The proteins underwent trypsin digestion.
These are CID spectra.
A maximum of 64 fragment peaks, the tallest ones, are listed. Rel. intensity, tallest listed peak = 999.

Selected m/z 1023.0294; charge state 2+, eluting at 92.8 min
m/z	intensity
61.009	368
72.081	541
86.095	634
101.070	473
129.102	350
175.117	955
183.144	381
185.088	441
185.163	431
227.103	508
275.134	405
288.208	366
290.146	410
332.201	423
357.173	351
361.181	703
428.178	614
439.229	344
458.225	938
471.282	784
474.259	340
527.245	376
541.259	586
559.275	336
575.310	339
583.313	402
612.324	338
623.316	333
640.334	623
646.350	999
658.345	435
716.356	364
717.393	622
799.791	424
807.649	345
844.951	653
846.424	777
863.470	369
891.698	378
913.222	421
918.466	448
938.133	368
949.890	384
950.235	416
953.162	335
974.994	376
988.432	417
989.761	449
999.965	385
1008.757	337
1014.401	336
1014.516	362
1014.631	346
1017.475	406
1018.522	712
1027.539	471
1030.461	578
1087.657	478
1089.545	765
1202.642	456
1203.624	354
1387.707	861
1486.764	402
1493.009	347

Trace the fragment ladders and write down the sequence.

Precursor: m/z 1023.0294; charge: 2+; neutral mass: 2044.044 Da.

y ladder as read from the C-terminus, with water plus a proton (19.018) as the base:
y1 175.117: +156.099 = R
y2 290.146: +115.029 = D
y3 361.181: +71.035 = A
y4 474.259: +113.078 = L/I
y5 575.310: +101.051 = T
y6 646.350: +71.040 = A
y7 717.393: +71.043 = A
y8 846.424: +129.031 = E
y10 1018.522: +172.098 = tentatively A + T, order unknown
y11 1089.545: +71.023 = A
y12 1202.642: +113.097 = L/I
y14 1387.707: +185.065 = tentatively A + N, or G + Q, order unknown
y15 1486.764: +99.057 = V
Final y -> MH+: 558.29 = an unresolved gap

We read the b series from the N-terminus, starting from a proton (1.007):
b(n) 357.173: +356.166 = an unresolved gap
b(n) 458.225: +101.052 = T
b(n) 559.275: +101.050 = T
b(n) 658.345: +99.070 = V
b(n) 1027.539: +369.194 = an unresolved gap

That gives <356.166>TTV<185.065>LA<172.098>EAATLADR; these steps do not settle the rest. Any L could be I.

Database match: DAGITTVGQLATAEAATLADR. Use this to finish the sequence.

Gap 356.166 -> DAGI (356.170)
Gap 185.065 -> GQ (185.080)
Gap 172.098 -> TA (172.085)
Total: 2044.044 Da calculated, 2044.044 Da from the precursor.

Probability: 0.99
Identified fragments: 175.117 = y1 | 290.146 = y2 | 361.181 = y3 | 474.259 = y4 | 575.310 = y5 | 646.350 = y6 | 717.393 = y7 | 846.424 = y8 | 1018.522 = y10 | 1089.545 = y11 | 1202.642 = y12 | 1387.707 = y14 | 1486.764 = y15 | 844.951 = y17++ | 357.173 = b4 | 458.225 = b5 | 559.275 = b6 | 658.345 = b7 | 1027.539 = b11 | 541.259 = b6-H2O | 640.334 = b7-H2O | 1014.516 = prec-NH3++ | 72.081 = immonium V | 86.095 = immonium L/I | 101.070 = immonium Q